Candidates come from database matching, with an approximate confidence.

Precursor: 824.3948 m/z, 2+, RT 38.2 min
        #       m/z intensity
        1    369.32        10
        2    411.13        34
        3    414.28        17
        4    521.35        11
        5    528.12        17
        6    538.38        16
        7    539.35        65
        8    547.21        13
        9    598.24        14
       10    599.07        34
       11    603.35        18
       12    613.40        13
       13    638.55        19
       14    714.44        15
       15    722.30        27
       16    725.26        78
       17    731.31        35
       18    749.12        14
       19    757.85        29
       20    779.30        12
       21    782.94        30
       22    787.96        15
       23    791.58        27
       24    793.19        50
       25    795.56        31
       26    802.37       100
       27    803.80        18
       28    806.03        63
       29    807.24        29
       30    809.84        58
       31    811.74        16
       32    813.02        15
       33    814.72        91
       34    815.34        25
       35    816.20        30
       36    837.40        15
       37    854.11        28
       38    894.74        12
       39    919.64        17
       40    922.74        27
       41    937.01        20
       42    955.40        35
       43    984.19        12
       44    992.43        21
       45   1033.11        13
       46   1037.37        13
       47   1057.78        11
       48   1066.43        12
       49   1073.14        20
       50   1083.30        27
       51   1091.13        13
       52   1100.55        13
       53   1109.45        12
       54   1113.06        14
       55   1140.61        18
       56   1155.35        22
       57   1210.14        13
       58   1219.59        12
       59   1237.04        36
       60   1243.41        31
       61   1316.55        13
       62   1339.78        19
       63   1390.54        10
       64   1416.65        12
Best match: VSAFC(cam)QTESVQTER(+6)
Probability correct: 0.99
Theoretical neutral mass: 1646.7666 Da; Error: +5.1 ppm; Bond coverage: 8 of 13; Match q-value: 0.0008; Organism: Mus musculus
Fragment matches: 411.13 is y3, 539.35 is y4, 547.21 is b5-H2O, 725.26 is y6, 731.31 is y12++, 815.34 is precursor-H2O++, 816.20 is precursor-NH3++, 955.40 is y8, 1066.43 is y9-NH3, 1083.30 is y9, 1109.45 is b10, 1243.41 is y10, 1390.54 is y11

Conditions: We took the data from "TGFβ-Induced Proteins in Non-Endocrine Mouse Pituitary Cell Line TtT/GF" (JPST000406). organism=Mus musculus. Digestion: trypsin. Instrument used: LTQ Orbitrap. Expect fragment mass errors of up to 0.5 m/z.